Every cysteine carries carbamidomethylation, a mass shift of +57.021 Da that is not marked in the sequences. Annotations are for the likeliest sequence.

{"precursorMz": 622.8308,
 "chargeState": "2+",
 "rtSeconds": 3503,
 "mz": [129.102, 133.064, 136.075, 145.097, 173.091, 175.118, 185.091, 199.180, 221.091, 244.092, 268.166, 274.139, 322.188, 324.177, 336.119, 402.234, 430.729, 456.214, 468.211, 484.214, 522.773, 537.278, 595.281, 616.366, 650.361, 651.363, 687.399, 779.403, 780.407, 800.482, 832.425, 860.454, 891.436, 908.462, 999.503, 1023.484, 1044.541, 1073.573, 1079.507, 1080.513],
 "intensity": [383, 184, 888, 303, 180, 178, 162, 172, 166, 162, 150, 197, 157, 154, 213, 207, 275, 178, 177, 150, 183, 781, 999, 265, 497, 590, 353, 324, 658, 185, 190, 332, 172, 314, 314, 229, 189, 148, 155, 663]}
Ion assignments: y8 = 860.454, y8²⁺ = 430.729, y10 +PS = 1044.541, y10²⁺ = 522.773, y1-H2O = 129.102
Proposed sequence: VTPSPALM(+15.99)GDLK
Confidence: 60%
Observed mass: 1243.647 Da
Further peaks fit a co-eluting peptide: YGDQEISQFR, charge 2, m/z 621.79; its peaks: y1 = 175.118, b2 = 221.091, y2 = 322.188, b3 = 336.119, y4 = 537.278, y5 = 650.361, y6 = 779.403, y9 = 1079.507

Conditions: Species: Mycobacterium tuberculosis H37Rv. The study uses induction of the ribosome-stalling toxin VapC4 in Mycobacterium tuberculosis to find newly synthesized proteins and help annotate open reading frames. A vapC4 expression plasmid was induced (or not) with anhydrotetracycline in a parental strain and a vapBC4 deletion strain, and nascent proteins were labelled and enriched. Enzyme used for proteolysis: trypsin. The data come from Orbitrap Eclipse.